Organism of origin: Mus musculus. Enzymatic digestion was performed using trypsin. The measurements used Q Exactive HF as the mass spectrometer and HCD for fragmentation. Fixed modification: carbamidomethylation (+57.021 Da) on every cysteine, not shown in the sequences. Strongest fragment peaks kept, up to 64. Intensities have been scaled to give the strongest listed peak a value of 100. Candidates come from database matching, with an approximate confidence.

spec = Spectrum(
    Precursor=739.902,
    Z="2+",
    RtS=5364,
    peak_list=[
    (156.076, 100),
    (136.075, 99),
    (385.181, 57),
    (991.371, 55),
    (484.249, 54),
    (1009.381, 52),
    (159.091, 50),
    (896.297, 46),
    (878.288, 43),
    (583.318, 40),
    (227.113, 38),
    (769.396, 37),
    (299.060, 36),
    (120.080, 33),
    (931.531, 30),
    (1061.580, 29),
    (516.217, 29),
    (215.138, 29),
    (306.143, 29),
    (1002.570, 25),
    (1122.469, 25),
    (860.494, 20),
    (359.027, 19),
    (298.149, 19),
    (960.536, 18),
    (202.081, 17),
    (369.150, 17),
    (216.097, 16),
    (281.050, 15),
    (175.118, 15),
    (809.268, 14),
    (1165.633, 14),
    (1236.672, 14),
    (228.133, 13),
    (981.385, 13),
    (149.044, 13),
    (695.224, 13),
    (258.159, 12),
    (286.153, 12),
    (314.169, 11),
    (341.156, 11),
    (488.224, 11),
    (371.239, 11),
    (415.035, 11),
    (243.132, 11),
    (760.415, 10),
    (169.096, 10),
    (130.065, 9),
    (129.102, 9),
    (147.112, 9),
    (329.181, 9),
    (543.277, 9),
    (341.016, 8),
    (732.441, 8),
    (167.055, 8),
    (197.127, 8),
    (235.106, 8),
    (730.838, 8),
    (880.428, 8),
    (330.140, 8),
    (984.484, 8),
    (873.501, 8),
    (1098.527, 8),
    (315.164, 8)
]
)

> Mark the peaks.
y1+ +R	175.12
y3+ +PV	371.24
y6+ +TFL	732.44
y8+ +GA	860.49
y9+ +A	931.53
y10+ +A	1002.57
y11+ +Y	1165.63
y11++	583.32
y12+ +A	1236.67
b2+ +EI	243.13
b3+ +A	314.17
a2+	215.14
int AYA	306.14
Imm-F	120.08
Imm-Y	136.08

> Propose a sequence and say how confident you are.
1) EIAYAAGATFLPVR (0.98)

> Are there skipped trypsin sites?
No missed sites.